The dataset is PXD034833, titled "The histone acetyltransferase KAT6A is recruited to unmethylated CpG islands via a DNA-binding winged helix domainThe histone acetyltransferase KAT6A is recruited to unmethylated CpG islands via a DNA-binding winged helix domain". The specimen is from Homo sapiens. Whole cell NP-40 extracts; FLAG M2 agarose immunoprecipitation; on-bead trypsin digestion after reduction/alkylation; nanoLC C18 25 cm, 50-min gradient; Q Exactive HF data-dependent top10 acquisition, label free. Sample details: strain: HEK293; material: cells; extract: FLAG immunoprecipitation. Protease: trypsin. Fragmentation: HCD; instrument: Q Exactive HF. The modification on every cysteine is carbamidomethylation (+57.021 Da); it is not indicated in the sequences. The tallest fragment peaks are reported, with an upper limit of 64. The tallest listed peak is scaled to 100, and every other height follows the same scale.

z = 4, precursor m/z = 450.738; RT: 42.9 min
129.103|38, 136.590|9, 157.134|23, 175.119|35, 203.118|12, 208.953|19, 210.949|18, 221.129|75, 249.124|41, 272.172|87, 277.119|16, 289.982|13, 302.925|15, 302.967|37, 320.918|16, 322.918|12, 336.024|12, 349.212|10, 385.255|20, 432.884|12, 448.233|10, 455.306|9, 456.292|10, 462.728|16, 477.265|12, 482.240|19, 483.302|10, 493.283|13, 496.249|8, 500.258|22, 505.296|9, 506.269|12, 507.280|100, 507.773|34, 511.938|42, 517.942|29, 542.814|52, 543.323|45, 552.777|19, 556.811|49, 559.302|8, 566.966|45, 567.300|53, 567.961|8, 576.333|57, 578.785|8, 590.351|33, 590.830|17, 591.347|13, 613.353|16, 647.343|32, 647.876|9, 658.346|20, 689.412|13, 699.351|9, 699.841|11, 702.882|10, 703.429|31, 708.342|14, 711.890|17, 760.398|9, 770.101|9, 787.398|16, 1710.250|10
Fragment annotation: 175.12 = y1 | 272.17 = y2 | 136.59 = y2(2+) | 385.26 = y3 | 456.29 = y4 | 543.32 = y5 | 658.35 = y6 | 787.40 = y7 | 462.73 = y8(2+) | 590.83 = y10(2+) | 711.89 = y12(2+) | 517.94 = y13(3+) | 566.97 = y14(3+) | 249.12 = b2 | 507.28 = b8(2+) | 708.34 = b12(2+) | 702.88 = y12-18(2+) | 699.35 = b12-18(2+) | 699.84 = b12-17(2+) | 221.13 = a2 | 277.12 = internal-FE | 567.30 = y14(3+) iso1
Leading candidate: TFEELKKHEDSAIPR, 0.99
Mods: none
Formula: C79H126N22O26
Calculated mass: 1798.9214 Da
Share of listed intensity explained: 46%
Measured neutral mass: 1798.923 Da
Residues whose order the peaks leave open: E4-L5